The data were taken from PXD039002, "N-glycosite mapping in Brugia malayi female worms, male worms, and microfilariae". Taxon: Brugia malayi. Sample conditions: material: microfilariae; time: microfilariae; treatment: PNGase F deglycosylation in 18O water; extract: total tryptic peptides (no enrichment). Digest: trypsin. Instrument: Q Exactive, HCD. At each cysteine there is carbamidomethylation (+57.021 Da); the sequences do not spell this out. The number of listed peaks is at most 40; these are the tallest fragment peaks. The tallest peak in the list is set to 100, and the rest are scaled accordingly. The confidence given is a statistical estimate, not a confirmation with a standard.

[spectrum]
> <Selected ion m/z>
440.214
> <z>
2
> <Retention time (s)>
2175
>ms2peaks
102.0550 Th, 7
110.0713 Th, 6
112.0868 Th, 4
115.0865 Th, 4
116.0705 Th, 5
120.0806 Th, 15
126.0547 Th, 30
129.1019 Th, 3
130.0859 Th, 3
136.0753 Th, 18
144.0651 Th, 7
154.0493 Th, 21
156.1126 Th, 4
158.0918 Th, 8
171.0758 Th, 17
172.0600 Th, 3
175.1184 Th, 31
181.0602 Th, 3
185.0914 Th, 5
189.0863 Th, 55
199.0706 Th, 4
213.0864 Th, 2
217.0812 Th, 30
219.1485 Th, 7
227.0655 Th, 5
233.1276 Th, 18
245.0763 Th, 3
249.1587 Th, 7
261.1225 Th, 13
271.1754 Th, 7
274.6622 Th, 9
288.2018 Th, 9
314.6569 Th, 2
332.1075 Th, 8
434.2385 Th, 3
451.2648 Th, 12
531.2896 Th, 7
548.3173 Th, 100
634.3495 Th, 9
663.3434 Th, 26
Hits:
1. SEDPYLR 99%
Elemental formula: C38H58N10O14 | Monoisotopic mass: 878.4134 Da | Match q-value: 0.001 | Protein: Large ribosomal subunit protein eL18 (Bma-rpl-18, A0A1I9G167) | Position in protein: 68-74 | Taxon: Brugia malayi | Measured neutral mass: 878.413 Da | Order not fixed by the main ion series: S1-E2
Fragment matches:
102.0550  imm. E
112.0868  imm. R-NH3
136.0753  imm. Y
158.0918  y1-NH3
175.1184  y1
185.0914  internal DP-CO
189.0863  a2
199.0706  b2-H2O
213.0864  internal DP
217.0812  b2
227.0655  internal ED-H2O
233.1276  internal PY-CO
245.0763  internal ED
261.1225  internal PY
271.1754  y2-NH3
274.6622  y4 2+
288.2018  y2
332.1075  b3
434.2385  y3-NH3
451.2648  y3
531.2896  y4-NH3
548.3173  y4
663.3434  y5